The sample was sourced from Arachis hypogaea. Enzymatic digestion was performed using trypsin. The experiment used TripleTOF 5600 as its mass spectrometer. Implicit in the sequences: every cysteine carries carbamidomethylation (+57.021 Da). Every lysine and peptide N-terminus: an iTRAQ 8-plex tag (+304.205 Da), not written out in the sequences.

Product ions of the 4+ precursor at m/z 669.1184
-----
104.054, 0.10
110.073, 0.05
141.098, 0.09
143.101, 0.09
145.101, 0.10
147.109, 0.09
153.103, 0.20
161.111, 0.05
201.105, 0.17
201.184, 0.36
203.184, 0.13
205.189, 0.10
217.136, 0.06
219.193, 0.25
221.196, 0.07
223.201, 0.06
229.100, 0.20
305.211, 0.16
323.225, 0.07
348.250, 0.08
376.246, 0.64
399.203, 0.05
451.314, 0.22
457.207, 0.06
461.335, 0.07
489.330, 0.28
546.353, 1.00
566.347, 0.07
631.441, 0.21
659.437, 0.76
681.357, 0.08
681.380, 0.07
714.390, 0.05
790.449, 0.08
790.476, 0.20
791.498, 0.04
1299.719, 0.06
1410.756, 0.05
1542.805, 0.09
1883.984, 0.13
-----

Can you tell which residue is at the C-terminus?
Lysine, K.

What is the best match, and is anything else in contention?
AIGLMPMIDQGEKDDK
Probability correct: 0.99

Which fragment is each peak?
y1 451.314, y2 566.347, y3 681.380, y6 1299.719, y7^2+ 714.390, y8 1542.805, y11 1883.984, b1 376.246, b2 489.330, b3 546.353, b4 659.437, b5 790.476, y7-NH3 1410.756, a1 348.250, a2 461.335, a4 631.441, internal MP-CO 201.105, internal MP 229.100, internal GLMP 399.203, internal PMID 457.207, imm M 104.054, whole tag 305.211